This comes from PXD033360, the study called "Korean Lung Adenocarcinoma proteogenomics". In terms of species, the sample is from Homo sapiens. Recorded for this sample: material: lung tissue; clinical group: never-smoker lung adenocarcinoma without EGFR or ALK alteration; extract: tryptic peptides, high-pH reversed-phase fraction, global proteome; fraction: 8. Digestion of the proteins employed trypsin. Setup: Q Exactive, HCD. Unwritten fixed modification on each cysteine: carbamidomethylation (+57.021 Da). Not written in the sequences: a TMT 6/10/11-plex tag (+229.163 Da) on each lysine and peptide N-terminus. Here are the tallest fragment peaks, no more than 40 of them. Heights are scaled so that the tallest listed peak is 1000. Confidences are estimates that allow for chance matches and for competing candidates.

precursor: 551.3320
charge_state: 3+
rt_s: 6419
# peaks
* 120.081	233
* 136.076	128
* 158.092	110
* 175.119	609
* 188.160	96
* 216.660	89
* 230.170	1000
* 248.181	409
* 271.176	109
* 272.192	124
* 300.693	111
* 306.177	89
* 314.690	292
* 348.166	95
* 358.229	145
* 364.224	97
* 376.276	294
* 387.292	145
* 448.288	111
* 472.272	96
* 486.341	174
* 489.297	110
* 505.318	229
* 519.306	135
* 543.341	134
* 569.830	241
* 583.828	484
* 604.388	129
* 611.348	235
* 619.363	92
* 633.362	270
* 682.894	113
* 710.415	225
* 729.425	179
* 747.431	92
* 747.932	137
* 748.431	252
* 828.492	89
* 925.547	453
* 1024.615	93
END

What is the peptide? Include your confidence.
QNRVPVNEVVIR (99%)

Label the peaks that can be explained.
175.119 -> y1 | 486.341 -> y4 | 729.425 -> y6 | 828.492 -> y7 | 925.547 -> y8 | 1024.615 -> y9 | 358.229 -> b1 | 472.272 -> b2 | 314.690 -> b3++ | 364.224 -> b4++ | 519.306 -> b7++ | 583.828 -> b8++ | 633.362 -> b9++ | 682.894 -> b10++ | 158.092 -> y1-NH3 | 271.176 -> y2-NH3 | 611.348 -> b3-NH3 | 306.177 -> b3-NH3++ | 710.415 -> b4-NH3 | 230.170 -> cleaved tag

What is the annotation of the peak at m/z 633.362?
You are looking at b9++ at m/z 633.362, which corresponds to the first 9 residues (QNRVPVNEV), charge 2+.

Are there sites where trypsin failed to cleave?
1 missed: after R3.

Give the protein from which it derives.
Pentatricopeptide repeat-containing protein 1, mitochondrial (PTCD1, O75127), residues 615 to 626.